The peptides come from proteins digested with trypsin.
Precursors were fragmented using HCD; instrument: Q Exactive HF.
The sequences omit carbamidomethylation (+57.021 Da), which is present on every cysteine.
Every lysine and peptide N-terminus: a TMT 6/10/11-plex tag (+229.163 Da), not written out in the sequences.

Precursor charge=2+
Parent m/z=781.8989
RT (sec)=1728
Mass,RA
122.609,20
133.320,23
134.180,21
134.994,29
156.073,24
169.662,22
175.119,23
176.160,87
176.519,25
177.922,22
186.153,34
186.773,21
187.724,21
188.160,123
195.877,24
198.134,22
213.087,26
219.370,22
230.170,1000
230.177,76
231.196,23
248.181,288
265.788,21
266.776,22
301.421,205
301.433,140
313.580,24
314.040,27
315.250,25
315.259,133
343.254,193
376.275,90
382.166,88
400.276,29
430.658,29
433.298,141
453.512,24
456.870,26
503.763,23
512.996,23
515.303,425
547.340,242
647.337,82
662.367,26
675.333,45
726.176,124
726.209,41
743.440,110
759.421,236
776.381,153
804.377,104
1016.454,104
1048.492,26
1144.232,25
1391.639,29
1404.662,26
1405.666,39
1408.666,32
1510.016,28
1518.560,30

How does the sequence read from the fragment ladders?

The precursor has m/z 781.8989 and charge 2+, which gives a neutral mass of 1561.783 Da.

y ions: C-terminus first, starting mass water plus a proton (19.018):
y1 376.275: +357.257 = K(+229.16)
y2 433.298: +57.023 = G
y3 547.340: +114.042 = N
y4 662.367: +115.027 = D
y5 759.421: +97.054 = P
y7 1048.492: +289.071 = possibly C(+57.02) + E
MH+ minus the last y ion: 514.30 = possibly E + R, or V + W, after taking off the terminal +229.16

b series, N-terminal residue first, counted from a proton (1.007):
b1 343.254: +342.247 = L/I with the terminal +229.16
b2 400.276: +57.022 = G
b3 515.303: +115.027 = D
b4 675.333: +160.030 = C(+57.02)
b5 804.377: +129.044 = E
b7 1016.454: +212.077 = possibly D + P
MH+ less water exceeds the last b ion by 528.33, corresponding to an unread stretch

Match = LGDCEPDNGK, mass (calc.) = 1561.781 Da. These steps cannot tell L from I.

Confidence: firm
Peak labels:
- 376.275: y1
- 433.298: y2
- 547.340: y3
- 662.367: y4
- 759.421: y5
- 1048.492: y7
- 343.254: b1
- 400.276: b2
- 515.303: b3
- 675.333: b4
- 804.377: b5
- 1016.454: b7
- 315.259: a1
- 647.337: a4
- 776.381: a5
- 230.170: whole tag